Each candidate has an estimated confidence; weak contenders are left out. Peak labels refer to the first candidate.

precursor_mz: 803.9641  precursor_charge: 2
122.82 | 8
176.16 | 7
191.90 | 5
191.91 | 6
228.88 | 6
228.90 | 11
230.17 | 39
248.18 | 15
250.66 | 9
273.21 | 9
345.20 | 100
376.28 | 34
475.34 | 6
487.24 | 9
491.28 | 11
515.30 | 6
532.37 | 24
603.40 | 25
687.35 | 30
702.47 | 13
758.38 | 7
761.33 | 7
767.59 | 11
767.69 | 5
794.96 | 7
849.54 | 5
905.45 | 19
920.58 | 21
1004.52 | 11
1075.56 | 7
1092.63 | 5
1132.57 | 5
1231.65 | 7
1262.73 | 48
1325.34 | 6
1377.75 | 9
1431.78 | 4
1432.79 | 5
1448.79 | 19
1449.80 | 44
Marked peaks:
376.28	y1
475.34	y2
532.37	y3
603.40	y4
702.47	y5
849.54	y6
920.58	y7
1092.63	y9
1262.73	y11
345.20	b1
515.30	b3
687.35	b5
758.38	b6
905.45	b7
1004.52	b8
1075.56	b9
1132.57	b10
1231.65	b11
794.96	precursor-18^2+
230.17	whole tag
Call: [TMT6plex]-N[Deamidated]GLGDAFVAGVK[TMT6plex] [99%]
Modified residues: a TMT 6/10/11-plex tag on the N-terminus, deamidation on N1 and a TMT 6/10/11-plex tag on K12 | Molecular formula: C67[13C]8H121N15[15N]2O21 | Mass error: +0.3 ppm | Share of listed intensity explained: 67% | Bonds covered: 9 of 11 | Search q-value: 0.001 | Observed mass: 1605.914 Da

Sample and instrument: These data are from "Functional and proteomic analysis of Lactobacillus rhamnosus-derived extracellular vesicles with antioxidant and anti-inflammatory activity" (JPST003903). Species: Lacticaseibacillus rhamnosus. Conditions of this sample: strain: BS-Pro-8 (KCTC 15876BP); material: bacterial vesicles (extracellular vesicles and cell-derived vesicles, pooled); method: TMT 6-plex, nano-LC C18, Orbitrap Exploris 480; tmt channels: extracellular vesicles and cell-derived vesicles. The protein sample was treated with trypsin for digestion. Spectra were acquired by HCD fragmentation.